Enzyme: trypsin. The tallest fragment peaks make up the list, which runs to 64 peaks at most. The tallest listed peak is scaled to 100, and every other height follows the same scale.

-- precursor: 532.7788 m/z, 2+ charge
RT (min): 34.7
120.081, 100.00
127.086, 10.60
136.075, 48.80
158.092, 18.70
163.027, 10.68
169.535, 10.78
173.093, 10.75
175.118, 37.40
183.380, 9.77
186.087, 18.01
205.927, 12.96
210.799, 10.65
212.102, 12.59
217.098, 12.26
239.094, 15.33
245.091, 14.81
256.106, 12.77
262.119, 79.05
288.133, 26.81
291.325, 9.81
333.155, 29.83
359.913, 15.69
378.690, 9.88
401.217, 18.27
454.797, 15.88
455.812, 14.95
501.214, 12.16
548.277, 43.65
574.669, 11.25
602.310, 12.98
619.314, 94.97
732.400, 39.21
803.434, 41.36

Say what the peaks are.
120.081: Imm-F | 158.092: y1-NH3 | 175.118: y1 | 186.087: internal NA | 245.091: b2-NH3 | 262.119: b2 | 333.155: b3 | 548.277: y5 | 619.314: y6 | 732.400: y7 | 803.434: y8

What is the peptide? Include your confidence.
FNALAGTQSR
Estimated confidence: very high

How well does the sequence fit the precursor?
With a calculated m/z of 532.7778, the error comes to +1.9 ppm.